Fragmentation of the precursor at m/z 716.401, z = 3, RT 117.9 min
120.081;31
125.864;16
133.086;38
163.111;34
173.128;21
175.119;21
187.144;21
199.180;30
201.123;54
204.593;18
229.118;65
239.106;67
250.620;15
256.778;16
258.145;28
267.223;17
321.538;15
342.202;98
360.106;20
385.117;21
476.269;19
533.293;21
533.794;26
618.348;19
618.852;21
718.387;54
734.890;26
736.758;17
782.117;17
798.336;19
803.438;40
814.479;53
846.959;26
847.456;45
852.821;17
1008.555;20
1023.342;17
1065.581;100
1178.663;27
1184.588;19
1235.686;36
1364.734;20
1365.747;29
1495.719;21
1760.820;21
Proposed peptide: LDLLSGLAEGLGGHVEQLVAR, 0.99
Molecular formula: C94H159N27O30; Explained intensity: 60%; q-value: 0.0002; Taxon: Homo sapiens; Residues whose order the peaks leave open: L1-D2, G6-L7, V15-A20
Fragment assignments: 175.119 is y1; 201.123 is a2; 229.118 is b2; 258.145 is internal-LSG; 342.202 is b3; 476.269 is y8++; 533.293 is y10++; 533.794 is y10++ M+1; 618.348 is y12++; 618.852 is y12++ M+1; 718.387 is y14++; 803.438 is y16++; 814.479 is y7; 846.959 is y17++; 847.456 is y17++ M+1; 1008.555 is y9; 1065.581 is y10; 1178.663 is y11; 1235.686 is y12; 1364.734 is y13; 1365.747 is y13 M+1

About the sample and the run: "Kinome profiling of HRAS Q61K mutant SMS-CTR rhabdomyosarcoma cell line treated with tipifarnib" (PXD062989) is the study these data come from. Sample species: Homo sapiens. The enzyme used for digestion was trypsin. Spectra were acquired by HCD fragmentation; the instrument was Q Exactive HF.